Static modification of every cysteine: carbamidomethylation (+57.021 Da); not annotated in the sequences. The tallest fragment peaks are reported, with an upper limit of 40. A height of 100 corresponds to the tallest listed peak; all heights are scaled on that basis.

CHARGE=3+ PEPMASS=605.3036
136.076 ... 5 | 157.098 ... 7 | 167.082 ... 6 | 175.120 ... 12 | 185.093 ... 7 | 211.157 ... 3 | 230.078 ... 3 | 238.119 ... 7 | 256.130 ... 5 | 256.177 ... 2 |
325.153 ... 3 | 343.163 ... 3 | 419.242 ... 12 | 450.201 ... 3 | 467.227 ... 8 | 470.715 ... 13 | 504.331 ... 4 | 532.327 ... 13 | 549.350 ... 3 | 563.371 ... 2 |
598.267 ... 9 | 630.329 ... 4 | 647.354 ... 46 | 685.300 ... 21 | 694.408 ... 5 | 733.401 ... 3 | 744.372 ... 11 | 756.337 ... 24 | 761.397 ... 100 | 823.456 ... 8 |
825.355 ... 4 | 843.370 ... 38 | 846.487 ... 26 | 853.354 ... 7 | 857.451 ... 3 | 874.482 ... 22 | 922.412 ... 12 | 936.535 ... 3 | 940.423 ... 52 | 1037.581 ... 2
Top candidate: RVYLDNLPSASMYER
Confidence: very high
Next best: -
Error: +3.4 ppm | Cleavages seen: 12 of 14 | Precursor neutral mass: 1812.889 Da
Fragment matches: 136.076 -> immonium Y | 157.098 -> internal-PS-CO | 167.082 -> internal-PS-H2O | 175.120 -> y1 | 185.093 -> internal-PS | 230.078 -> internal-DN | 238.119 -> internal-PSA-H2O | 256.130 -> internal-PSA | 256.177 -> b2 | 343.163 -> internal-LDN | 419.242 -> b3 | 450.201 -> y3-NH3 | 467.227 -> y3 | 470.715 -> y8^2+ | 504.331 -> a4 | 532.327 -> b4 | 598.267 -> y4 | 630.329 -> b5-NH3 | 647.354 -> b5 | 685.300 -> y5 | 733.401 -> a6 | 744.372 -> b6-NH3 | 756.337 -> y6 | 761.397 -> b6 | 825.355 -> y7-H2O | 843.370 -> y7 | 846.487 -> a7 | 857.451 -> b7-NH3 | 874.482 -> b7 | 922.412 -> y8-H2O | 940.423 -> y8

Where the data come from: Source species: Homo sapiens. Frag. method: HCD.